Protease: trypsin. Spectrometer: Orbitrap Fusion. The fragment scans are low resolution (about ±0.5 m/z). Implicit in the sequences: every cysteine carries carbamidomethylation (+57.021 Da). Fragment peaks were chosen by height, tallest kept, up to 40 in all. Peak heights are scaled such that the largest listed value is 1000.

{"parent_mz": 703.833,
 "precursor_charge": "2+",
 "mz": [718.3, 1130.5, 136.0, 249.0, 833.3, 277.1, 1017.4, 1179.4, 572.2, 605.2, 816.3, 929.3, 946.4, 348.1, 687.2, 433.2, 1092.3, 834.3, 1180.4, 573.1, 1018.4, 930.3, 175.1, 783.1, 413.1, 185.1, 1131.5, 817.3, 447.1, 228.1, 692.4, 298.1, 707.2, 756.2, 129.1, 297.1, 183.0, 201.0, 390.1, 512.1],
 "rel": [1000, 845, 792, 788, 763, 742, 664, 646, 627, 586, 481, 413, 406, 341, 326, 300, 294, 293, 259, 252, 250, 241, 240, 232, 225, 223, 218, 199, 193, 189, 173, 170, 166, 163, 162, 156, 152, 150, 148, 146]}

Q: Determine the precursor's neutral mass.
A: Multiplying (m/z − 1.00728) by 2 gives a neutral mass of 1405.651 Da.

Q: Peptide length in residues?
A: Peptide length = 11 residues.

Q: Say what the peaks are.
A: 175.1 y1 | 572.2 y4 | 687.2 y5 | 816.3 y6 | 929.3 y7 | 1092.3 y8 | 1179.4 y9 | 228.1 b2 | 297.1 b3-H2O | 298.1 b3-NH3 | 136.0 Imm-Y | 573.1 y4 13C | 930.3 y7 13C | 1180.4 y9 13C

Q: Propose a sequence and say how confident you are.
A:
* INSYLEDYFSR: confident

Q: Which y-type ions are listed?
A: y1, y4, y5, y6, y7, y8 and y9.